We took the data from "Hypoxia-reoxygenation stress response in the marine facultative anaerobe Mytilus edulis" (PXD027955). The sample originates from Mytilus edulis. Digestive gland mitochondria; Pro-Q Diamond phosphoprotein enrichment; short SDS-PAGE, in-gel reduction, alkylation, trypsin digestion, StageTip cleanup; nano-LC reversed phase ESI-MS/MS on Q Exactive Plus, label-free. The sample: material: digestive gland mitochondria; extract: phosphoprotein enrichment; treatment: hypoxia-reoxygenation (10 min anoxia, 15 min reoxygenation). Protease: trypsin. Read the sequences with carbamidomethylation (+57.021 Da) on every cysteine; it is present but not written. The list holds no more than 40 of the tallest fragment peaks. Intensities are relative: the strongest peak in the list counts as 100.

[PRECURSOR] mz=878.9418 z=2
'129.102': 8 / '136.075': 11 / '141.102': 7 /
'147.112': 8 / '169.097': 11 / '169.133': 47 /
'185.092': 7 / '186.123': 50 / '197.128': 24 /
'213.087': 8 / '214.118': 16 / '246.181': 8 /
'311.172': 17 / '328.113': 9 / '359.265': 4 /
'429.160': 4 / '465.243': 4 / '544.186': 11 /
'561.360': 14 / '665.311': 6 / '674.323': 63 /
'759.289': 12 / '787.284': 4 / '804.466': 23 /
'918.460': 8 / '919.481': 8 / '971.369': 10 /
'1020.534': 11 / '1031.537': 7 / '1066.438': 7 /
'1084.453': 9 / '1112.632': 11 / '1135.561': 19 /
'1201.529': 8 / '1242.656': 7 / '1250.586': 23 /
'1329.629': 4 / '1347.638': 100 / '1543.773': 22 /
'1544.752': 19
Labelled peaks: 147.112 [y1] | 246.181 [y2] | 359.265 [y3] | 561.360 [y5] | 804.466 [y7] | 919.481 [y8] | 1020.534 [y9] | 1135.561 [y10] | 1250.586 [y11] | 1347.638 [y12] | 674.323 [y12(2+)] | 1543.773 [y14] | 214.118 [b2] | 311.172 [b3] | 129.102 [y1-H2O] | 1329.629 [y12-H2O] | 186.123 [a2] | 169.133 [internal VP-CO] | 185.092 [internal PD-CO] | 197.128 [internal VP] | 213.087 [internal PD] | 328.113 [internal PDD] | 429.160 [internal PDDT] | 544.186 [internal PDDTD]
Sequences that fit:
1. NVPVPDDTDGWTTLVK: 0.99
Modifications: none; Calculated mass: 1755.8679 Da; Error: +0.6 ppm; Backbone bonds with an ion: 12 of 15; Source protein: Uncharacterized protein (MEDL_24753, A0A8S3RQ78); Protein's organism: Mytilus edulis; Observed mass: 1755.869 Da